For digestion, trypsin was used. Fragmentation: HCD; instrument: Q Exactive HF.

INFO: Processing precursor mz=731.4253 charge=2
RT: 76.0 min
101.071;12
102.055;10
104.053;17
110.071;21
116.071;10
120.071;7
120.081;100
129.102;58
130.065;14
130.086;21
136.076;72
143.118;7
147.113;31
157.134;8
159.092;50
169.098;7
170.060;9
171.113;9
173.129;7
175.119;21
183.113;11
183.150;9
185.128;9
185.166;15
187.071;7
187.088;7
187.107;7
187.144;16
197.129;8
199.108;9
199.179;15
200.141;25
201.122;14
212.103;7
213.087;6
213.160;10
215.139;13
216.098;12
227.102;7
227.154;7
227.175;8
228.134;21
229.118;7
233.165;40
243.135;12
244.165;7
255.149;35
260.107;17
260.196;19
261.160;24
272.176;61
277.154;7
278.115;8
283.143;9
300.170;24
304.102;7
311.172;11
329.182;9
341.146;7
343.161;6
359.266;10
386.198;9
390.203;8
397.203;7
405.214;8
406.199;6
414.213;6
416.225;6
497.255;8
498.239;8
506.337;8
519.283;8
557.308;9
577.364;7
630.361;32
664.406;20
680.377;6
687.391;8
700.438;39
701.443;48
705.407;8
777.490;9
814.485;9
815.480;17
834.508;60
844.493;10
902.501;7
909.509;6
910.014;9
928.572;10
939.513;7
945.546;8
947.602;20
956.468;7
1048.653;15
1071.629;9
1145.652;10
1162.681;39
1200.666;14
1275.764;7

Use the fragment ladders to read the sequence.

Precursor record: m/z 731.4253 | charge 2+ | neutral mass 1460.836 Da.

For the y series, read from the C-terminus and start from water plus a proton (19.018):
y1 147.113: +128.095 = K
y2 260.196: +113.083 = L/I
y3 359.266: +99.070 = V
y4 506.337: +147.071 = F
y5 577.364: +71.027 = A
y6 664.406: +87.042 = S
y7 777.490: +113.084 = L/I
y8 834.508: +57.018 = G
y9 947.602: +113.094 = L/I
y10 1048.653: +101.051 = T
y11 1162.681: +114.028 = N
y12 1275.764: +113.083 = L/I
Interval from the last y ion to the full peptide (MH+): 186.08 = W

The b series goes from the N-terminus, and its starting value is a proton (1.007):
b2 300.170: +299.163 = tentatively L/I + W, order unknown
b3 414.213: +114.043 = N

This spectrum was matched to WLNTLGISAFVLK, which has a computed mass of 1460.839 Da. Caveat: nothing in these steps tells L from I.

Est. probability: 99%
Peak annotations: 120.081 [imm. F]; 129.102 [y1-H2O]; 130.086 [y1-NH3]; 147.113 [y1]; 159.092 [imm. W]; 260.196 [y2]; 272.176 [a2]; 300.170 [b2]; 311.172 [int. LNT-H2O]; 329.182 [int. LNT]; 359.266 [y3]; 405.214 [int. SAFV]; 414.213 [b3]; 497.255 [b4-H2O]; 498.239 [b4-NH3]; 506.337 [y4]; 577.364 [y5]; 664.406 [y6]; 777.490 [y7]; 834.508 [y8]; 947.602 [y9]; 1048.653 [y10]; 1145.652 [y11-NH3]; 1162.681 [y11]; 1275.764 [y12]